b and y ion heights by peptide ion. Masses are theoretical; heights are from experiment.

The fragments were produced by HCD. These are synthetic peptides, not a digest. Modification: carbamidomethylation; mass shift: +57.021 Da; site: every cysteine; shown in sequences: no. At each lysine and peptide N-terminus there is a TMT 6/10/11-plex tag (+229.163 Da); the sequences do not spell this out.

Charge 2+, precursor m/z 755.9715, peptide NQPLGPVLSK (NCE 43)
(344.213 100%) = b1
(376.276 32%) = y1
(463.308 48%) = y2
(472.272 94%) = b2
(569.324 15%) = b3
(576.392 36%) = y3
(675.460 4%) = y4
(682.409 20%) = b4
(739.430 20%) = b5
(772.513 24%) = y5
(829.534 34%) = y6
(836.483 2%) = b6
(935.551 7%) = b7
(942.619 7%) = y7
(1039.671 24%) = y8
(1048.635 3%) = b8

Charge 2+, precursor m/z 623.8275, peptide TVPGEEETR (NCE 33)
(175.119 100%) = y1
(276.167 36%) = y2
(331.218 55%) = b1
(405.209 24%) = y3
(430.286 90%) = b2
(534.252 24%) = y4
(713.403 32%) = b5
(817.369 100%) = y7
(842.446 32%) = b6
(916.437 24%) = y8
(971.488 47%) = b7
(1072.536 25%) = b8

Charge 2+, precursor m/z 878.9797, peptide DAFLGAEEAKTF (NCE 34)
(345.197 88%) = b1
(416.234 76%) = b2
(563.303 100%) = b3
(624.392 25%) = y3
(676.387 51%) = b4
(695.429 33%) = y4
(733.408 31%) = b5
(745.916 52%) = b10(2+)
(796.440 22%) = b11(2+)
(804.445 24%) = b6
(824.472 18%) = y5
(933.488 22%) = b7
(953.514 15%) = y6
(1024.551 10%) = y7
(1062.531 22%) = b8
(1081.573 44%) = y8
(1133.568 13%) = b9
(1194.657 23%) = y9
(1341.725 13%) = y10
(1412.762 12%) = y11

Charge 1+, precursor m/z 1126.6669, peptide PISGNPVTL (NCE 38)
(132.102 2%) = y1
(233.150 4%) = y2
(327.223 5%) = b1
(429.271 2%) = y4
(440.307 69%) = b2
(527.339 34%) = b3
(584.361 40%) = b4
(698.403 100%) = b5
(795.456 19%) = b6
(894.525 12%) = b7
(995.572 7%) = b8

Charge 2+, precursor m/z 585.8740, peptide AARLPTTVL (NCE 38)
(132.102 14%) = y1
(231.170 31%) = y2
(301.207 15%) = b1
(321.218 12%) = b4(2+)
(332.218 5%) = y3
(369.745 6%) = b5(2+)
(372.244 11%) = b2
(420.269 25%) = b6(2+)
(470.793 100%) = b7(2+)
(520.327 63%) = b8(2+)
(528.346 18%) = b3
(530.318 18%) = y5
(641.430 6%) = b4
(643.403 5%) = y6
(799.504 5%) = y7
(839.530 5%) = b6
(870.541 12%) = y8
(940.578 15%) = b7
(1039.646 3%) = b8

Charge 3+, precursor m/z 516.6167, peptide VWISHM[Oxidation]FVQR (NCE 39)
(175.119 44%) = y1
(303.178 11%) = y2
(329.239 58%) = b1
(348.679 1%) = y5(2+)
(402.246 21%) = y3
(417.208 7%) = y6(2+)
(426.750 24%) = b5(2+)
(515.318 100%) = b2
(549.314 66%) = y4
(573.802 2%) = b7(2+)
(628.402 52%) = b3
(715.434 74%) = b4
(833.409 4%) = y6
(852.493 2%) = b5
(920.441 3%) = y7

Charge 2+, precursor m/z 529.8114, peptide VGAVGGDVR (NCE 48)
(175.119 46%) = y1
(274.187 100%) = y2
(329.239 10%) = b1
(386.260 11%) = b2
(457.297 18%) = b3
(556.366 4%) = b4
(613.387 2%) = b5
(670.409 2%) = b6
(730.384 2%) = y8
(785.435 6%) = b7

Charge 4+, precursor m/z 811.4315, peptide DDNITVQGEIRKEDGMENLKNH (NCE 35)
(156.077 56%) = y1
(270.120 18%) = y2
(314.192 5%) = y3(2+)
(345.197 19%) = b1
(370.734 4%) = y4(2+)
(427.756 5%) = y5(2+)
(460.224 41%) = b2
(492.277 2%) = y6(2+)
(574.267 38%) = b3
(586.308 5%) = y8(2+)
(610.016 2%) = b12(3+)
(627.378 13%) = y3
(643.684 3%) = y12(3+)
(643.822 1%) = y9(2+)
(653.030 7%) = b13(3+)
(681.379 16%) = y13(3+)
(687.351 23%) = b4
(691.372 100%) = b14(3+)
(710.379 4%) = b15(3+)
(735.891 4%) = b11(2+)
(740.462 4%) = y4
(743.400 2%) = y15(3+)
(754.060 4%) = b16(3+)
(788.399 22%) = b5
(797.074 10%) = b17(3+)
(819.109 2%) = y17(3+)
(835.088 9%) = b18(3+)
(852.792 2%) = y18(3+)
(854.505 12%) = y5
(872.783 3%) = b19(3+)
(886.972 4%) = y11(2+)
(887.467 11%) = b6
(928.501 7%) = y20(3+)
(966.843 2%) = y21(3+)
(983.547 7%) = y6
(991.869 6%) = b20(3+)
(1015.526 7%) = b7
(1029.883 44%) = b21(3+)
(1036.555 18%) = b14(2+)
(1114.588 4%) = y7
(1171.609 22%) = y8
(1178.626 3%) = y16(2+)
(1195.107 2%) = b17(2+)
(1201.590 9%) = b9
(1252.129 2%) = b18(2+)
(1278.684 2%) = y18(2+)
(1314.674 2%) = b10

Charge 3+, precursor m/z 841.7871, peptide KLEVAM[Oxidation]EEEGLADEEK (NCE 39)
(294.218 9%) = b1(2+)
(350.760 8%) = b2(2+)
(376.276 70%) = y1
(415.281 94%) = b3(2+)
(464.815 47%) = b4(2+)
(500.334 77%) = b5(2+)
(505.318 39%) = y2
(573.852 17%) = b6(2+)
(587.428 13%) = b1
(634.361 58%) = y3
(638.373 27%) = b7(2+)
(700.512 8%) = b2
(702.894 29%) = b8(2+)
(749.388 54%) = y4
(767.415 16%) = b9(2+)
(795.926 25%) = b10(2+)
(820.425 100%) = y5
(829.555 29%) = b3
(852.468 4%) = b11(2+)
(928.623 18%) = b4
(933.509 13%) = y6
(990.531 32%) = y7
(999.660 13%) = b5
(1119.573 18%) = y8
(1248.616 7%) = y9

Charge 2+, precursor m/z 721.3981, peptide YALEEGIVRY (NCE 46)
(182.081 4%) = y1
(338.182 12%) = y2
(393.234 80%) = b1
(437.251 8%) = y3
(464.271 100%) = b2
(577.355 72%) = b3
(607.356 29%) = y5
(706.397 82%) = b4
(736.399 14%) = y6
(835.440 49%) = b5
(865.441 4%) = y7
(892.461 82%) = b6
(1005.545 8%) = b7
(1049.563 16%) = y9

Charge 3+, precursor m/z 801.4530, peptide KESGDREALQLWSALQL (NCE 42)
(132.102 10%) = y1
(260.160 6%) = y2
(294.218 4%) = b1(2+)
(358.739 4%) = b2(2+)
(488.279 10%) = b5(2+)
(566.330 5%) = b6(2+)
(587.428 10%) = b1
(630.851 6%) = b7(2+)
(666.370 6%) = b8(2+)
(714.404 11%) = y12(2+)
(716.471 6%) = b2
(722.912 21%) = b9(2+)
(786.941 100%) = b10(2+)
(830.477 9%) = y7
(843.483 39%) = b11(2+)
(936.523 14%) = b12(2+)
(958.536 4%) = y8
(975.551 14%) = b5
(980.039 14%) = b13(2+)
(1015.557 7%) = b14(2+)

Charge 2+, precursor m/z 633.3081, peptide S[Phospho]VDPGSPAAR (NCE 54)
(175.119 100%) = y1
(246.156 9%) = y2
(397.169 8%) = b1
(414.246 18%) = y4
(501.278 7%) = y5
(558.299 7%) = y6
(611.264 10%) = b3
(655.352 86%) = y7